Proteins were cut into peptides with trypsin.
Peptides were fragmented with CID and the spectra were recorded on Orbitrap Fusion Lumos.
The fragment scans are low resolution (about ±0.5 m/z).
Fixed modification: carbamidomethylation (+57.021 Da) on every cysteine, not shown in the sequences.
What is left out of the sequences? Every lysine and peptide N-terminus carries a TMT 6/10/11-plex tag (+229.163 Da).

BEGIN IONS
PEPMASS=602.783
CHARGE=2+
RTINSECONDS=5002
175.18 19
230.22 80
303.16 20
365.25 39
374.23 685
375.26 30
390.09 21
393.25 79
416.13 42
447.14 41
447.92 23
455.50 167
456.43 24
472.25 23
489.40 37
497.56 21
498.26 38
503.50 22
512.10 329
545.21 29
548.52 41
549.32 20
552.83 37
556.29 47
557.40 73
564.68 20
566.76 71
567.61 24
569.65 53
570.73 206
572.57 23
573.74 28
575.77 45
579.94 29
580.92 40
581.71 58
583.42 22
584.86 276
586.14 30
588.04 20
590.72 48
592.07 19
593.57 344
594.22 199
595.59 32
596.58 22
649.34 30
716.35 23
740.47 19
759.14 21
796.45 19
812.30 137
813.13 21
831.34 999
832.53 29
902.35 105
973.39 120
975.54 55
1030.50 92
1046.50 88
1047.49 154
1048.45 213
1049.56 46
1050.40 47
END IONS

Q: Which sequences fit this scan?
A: YYCDAAGR (99%)

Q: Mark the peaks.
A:
ion	m/z
y1	175.18
y3	303.16
a1	365.25
y4	374.23
y4 M+1	375.26
b1	393.25
y5-NH3	472.25
b2	556.29
precursor-H2O²⁺	593.57
y6	649.34
b3	716.35
y7	812.30
y7 M+1	813.13
b4	831.34
b4 M+1	832.53
b5	902.35
b6	973.39
b7	1030.50